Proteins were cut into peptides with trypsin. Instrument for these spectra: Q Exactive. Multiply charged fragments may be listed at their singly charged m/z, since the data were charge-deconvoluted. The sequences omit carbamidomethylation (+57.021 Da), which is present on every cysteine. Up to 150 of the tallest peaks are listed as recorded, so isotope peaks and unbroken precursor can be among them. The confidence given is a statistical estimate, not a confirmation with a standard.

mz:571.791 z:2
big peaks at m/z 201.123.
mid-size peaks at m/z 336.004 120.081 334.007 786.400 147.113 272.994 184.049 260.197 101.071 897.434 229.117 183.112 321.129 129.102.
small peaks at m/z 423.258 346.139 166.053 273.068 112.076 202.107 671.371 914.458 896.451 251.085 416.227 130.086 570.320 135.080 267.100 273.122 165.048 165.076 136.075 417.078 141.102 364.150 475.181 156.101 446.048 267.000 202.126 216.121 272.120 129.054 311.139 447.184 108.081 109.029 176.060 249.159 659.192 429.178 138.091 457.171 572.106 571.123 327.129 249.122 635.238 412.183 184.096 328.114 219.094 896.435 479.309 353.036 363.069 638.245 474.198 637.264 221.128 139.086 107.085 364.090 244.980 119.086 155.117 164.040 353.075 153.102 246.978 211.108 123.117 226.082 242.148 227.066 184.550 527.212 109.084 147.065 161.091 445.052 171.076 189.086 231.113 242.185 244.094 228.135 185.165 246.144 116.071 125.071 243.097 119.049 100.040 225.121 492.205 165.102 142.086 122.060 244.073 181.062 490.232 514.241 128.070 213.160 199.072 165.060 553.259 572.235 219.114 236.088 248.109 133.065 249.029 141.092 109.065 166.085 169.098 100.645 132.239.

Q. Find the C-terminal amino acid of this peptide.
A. Lysine [K].

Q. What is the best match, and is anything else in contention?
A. DLQDTFYLK
Est. probability: 0.99

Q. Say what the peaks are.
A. y1 (147.113), y2 (260.197), y3 (423.258), y5 (671.371), y6 (786.400), y7 (914.458), b2 (229.117), y1-H2O (129.102), y1-NH3 (130.086), y2-H2O (242.185), y7-H2O (896.451), y7-NH3 (897.434), b2-H2O (211.108), a2 (201.123), internal DTF-H2O (346.139), internal DTF (364.150), internal TFY (412.183), internal QDTF (492.205), internal DTFY (527.212), imm Q (101.071), imm F (120.081), imm Y (136.075), a2 isotope (202.126)